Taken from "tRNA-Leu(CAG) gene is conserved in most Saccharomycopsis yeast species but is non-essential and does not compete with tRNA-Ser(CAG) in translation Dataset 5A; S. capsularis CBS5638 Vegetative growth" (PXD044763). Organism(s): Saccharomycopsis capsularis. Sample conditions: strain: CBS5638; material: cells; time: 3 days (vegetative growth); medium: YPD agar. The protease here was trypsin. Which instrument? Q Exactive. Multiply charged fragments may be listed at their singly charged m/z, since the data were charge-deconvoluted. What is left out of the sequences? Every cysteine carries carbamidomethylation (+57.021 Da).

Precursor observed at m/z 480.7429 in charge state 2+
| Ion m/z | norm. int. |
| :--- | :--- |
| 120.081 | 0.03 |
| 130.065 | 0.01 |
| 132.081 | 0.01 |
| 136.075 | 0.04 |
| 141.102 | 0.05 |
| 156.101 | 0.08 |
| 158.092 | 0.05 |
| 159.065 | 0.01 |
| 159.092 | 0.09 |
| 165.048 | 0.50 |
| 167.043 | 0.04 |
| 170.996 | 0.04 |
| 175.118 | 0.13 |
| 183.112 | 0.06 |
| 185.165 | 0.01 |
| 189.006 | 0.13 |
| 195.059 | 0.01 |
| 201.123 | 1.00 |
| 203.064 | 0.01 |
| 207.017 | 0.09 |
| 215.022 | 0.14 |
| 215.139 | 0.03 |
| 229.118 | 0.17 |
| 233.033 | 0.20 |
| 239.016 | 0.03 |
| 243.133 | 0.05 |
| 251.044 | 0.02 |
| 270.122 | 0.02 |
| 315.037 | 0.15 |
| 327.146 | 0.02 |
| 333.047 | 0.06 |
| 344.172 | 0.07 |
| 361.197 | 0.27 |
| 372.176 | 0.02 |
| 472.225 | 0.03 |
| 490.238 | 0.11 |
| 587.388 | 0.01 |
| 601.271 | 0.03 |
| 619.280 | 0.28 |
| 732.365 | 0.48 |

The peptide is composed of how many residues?
It has 7 residues.

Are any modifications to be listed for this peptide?
Modifications to report: none.

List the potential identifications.
1. DLIEEWR [0.99]

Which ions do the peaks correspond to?
158.092 (y1-17), 159.092 (imm. W), 175.118 (y1), 201.123 (a2), 215.139 (int IE-28), 229.118 (b2), 243.133 (int IE), 344.172 (y2-17), 361.197 (y2), 372.176 (int IEE), 472.225 (precursor-17^2), 490.238 (y3), 601.271 (y4-18), 619.280 (y4), 732.365 (y5)